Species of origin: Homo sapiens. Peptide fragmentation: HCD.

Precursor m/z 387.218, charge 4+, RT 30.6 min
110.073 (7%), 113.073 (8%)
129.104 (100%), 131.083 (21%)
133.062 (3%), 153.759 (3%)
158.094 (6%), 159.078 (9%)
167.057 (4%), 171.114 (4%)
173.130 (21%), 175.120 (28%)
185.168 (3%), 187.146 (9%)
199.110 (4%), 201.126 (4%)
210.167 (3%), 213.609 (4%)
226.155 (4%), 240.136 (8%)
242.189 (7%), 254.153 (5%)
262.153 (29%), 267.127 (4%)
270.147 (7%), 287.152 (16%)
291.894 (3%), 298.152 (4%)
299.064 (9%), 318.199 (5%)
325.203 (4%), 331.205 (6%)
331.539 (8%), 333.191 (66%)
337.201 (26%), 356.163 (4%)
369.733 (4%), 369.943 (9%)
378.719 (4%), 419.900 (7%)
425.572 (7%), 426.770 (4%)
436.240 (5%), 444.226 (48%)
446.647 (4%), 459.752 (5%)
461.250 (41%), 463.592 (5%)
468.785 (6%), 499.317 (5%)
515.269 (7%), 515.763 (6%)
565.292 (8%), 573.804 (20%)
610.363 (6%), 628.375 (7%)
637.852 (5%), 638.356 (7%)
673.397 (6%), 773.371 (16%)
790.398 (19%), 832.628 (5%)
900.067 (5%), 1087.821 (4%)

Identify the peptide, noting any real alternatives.
GTIKVEKPTMQASR
How sure: 99%

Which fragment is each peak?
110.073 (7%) unknown, 113.073 (8%) unknown
129.104 (100%) unknown, 131.083 (21%) a2
133.062 (3%) unknown, 153.759 (3%) unknown
158.094 (6%) y1-NH3, 159.078 (9%) b2
167.057 (4%) unknown, 171.114 (4%) int. PT-CO
173.130 (21%) unknown, 175.120 (28%) y1
185.168 (3%) unknown, 187.146 (9%) unknown
199.110 (4%) int. PT, 201.126 (4%) unknown
210.167 (3%) unknown, 213.609 (4%) unknown
226.155 (4%) int. KP, 240.136 (8%) unknown
242.189 (7%) int. IK, 254.153 (5%) b3-H2O
262.153 (29%) y2, 267.127 (4%) unknown
270.147 (7%) unknown, 287.152 (16%) unknown
291.894 (3%) unknown, 298.152 (4%) unknown
299.064 (9%) unknown, 318.199 (5%) unknown
325.203 (4%) unknown, 331.205 (6%) unknown
331.539 (8%) unknown, 333.191 (66%) y3
337.201 (26%) unknown, 356.163 (4%) unknown
369.733 (4%) b7-H2O^2, 369.943 (9%) unknown
378.719 (4%) unknown, 419.900 (7%) unknown
425.572 (7%) y11^3, 426.770 (4%) unknown
436.240 (5%) unknown, 444.226 (48%) y4-NH3
446.647 (4%) unknown, 459.752 (5%) y8^2
461.250 (41%) y4, 463.592 (5%) unknown
468.785 (6%) b9-H2O^2, 499.317 (5%) unknown
515.269 (7%) y9-H2O^2, 515.763 (6%) y9-NH3^2
565.292 (8%) y10-NH3^2, 573.804 (20%) y10^2
610.363 (6%) b6-H2O, 628.375 (7%) b6
637.852 (5%) y11^2, 638.356 (7%) y11^2 iso1
673.397 (6%) unknown, 773.371 (16%) y7-NH3
790.398 (19%) y7, 832.628 (5%) unknown
900.067 (5%) unknown, 1087.821 (4%) unknown

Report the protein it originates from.
Ras-related protein Rab-31 (RAB31, Q13636), residues 179 to 192.

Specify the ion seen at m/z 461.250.
m/z 461.250, ion y4, the last 4 residues (QASR), charge 1+.

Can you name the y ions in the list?
y1, y2, y3, y4, y7, y8, y10 and y11.